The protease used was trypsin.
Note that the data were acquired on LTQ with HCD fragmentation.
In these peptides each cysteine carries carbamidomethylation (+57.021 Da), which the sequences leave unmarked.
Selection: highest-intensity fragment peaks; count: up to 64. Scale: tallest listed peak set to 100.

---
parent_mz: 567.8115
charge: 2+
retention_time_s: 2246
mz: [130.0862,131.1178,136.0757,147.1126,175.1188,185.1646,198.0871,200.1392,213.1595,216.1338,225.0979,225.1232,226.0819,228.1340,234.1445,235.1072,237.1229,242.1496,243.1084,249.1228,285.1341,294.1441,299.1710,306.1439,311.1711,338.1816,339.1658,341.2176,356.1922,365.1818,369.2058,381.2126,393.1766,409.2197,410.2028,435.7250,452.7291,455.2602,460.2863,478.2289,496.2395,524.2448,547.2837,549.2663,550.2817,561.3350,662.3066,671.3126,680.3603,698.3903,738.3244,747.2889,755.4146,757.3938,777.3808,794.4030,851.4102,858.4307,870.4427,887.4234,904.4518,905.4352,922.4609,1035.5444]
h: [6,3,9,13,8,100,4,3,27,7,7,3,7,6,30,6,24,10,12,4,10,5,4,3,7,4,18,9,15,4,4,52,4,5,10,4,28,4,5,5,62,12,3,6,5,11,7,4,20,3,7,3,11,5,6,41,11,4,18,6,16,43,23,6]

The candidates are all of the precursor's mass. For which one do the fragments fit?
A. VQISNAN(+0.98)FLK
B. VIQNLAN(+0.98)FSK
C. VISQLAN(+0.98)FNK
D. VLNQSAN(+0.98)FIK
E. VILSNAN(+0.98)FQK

Selected: B, VIQNLAN(+0.98)FSK. Matched b and y fragment ions: 5 for A, 11 for B, 4 for C, 6 for D and 4 for E.

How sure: 99%
Peak annotations: 147.1126 -> y1, 234.1445 -> y2, 381.2126 -> y3, 496.2395 -> y4, 680.3603 -> y6, 794.4030 -> y7, 922.4609 -> y8, 1035.5444 -> y9, 213.1595 -> b2, 341.2176 -> b3, 455.2602 -> b4, 130.0862 -> y1-NH3, 216.1338 -> y2-H2O, 478.2289 -> y4-H2O, 549.2663 -> y5-H2O, 777.3808 -> y7-NH3, 904.4518 -> y8-H2O, 905.4352 -> y8-NH3, 452.7291 -> y8-H2O++, 185.1646 -> a2, 200.1392 -> internal-NL-CO, 228.1340 -> internal-NL, 235.1072 -> internal-FS, 242.1496 -> internal-IQ, 243.1084 -> internal-QN, 299.1710 -> internal-NLA, 356.1922 -> internal-IQN